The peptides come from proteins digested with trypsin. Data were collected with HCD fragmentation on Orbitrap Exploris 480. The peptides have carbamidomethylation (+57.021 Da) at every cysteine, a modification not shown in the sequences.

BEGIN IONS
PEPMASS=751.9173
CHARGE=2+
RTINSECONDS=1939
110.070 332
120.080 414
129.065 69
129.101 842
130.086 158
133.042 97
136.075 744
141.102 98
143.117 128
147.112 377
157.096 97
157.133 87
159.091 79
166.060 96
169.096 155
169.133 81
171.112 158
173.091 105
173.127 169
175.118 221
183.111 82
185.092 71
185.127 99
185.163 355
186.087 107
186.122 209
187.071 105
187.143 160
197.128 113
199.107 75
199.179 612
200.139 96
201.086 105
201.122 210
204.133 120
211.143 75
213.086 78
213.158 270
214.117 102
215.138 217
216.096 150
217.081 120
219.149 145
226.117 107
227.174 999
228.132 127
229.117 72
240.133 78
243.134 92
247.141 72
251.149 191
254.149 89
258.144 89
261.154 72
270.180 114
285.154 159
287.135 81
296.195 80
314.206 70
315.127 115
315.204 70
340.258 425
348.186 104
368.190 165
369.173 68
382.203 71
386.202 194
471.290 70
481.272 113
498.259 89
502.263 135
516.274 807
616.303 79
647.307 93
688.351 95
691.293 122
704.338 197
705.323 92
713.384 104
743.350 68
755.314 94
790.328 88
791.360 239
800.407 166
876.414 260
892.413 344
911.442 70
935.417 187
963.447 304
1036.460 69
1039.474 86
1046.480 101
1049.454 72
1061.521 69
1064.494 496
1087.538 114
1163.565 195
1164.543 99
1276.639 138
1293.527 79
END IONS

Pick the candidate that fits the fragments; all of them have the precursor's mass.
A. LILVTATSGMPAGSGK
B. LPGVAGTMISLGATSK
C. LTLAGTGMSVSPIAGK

It is A, LILVTATSGMPAGSGK. Count of matched b and y ions: 14 for A, 2 for B and 3 for C.

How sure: 99%
Peak assignments: 129.101 y1-H2O; 130.086 y1-NH3; 147.112 y1; 186.122 y2-H2O; 199.179 a2; 204.133 y2; 216.096 int AGS; 226.117 int PAG; 227.174 b2; 296.195 int LVT-H2O; 314.206 int LVT; 340.258 b3; 348.186 y4; 498.259 y6-H2O; 516.274 y6; 647.307 y7; 704.338 y8; 791.360 y9; 892.413 y10; 963.447 y11; 1046.480 y12-H2O; 1064.494 y12; 1163.565 y13; 1276.639 y14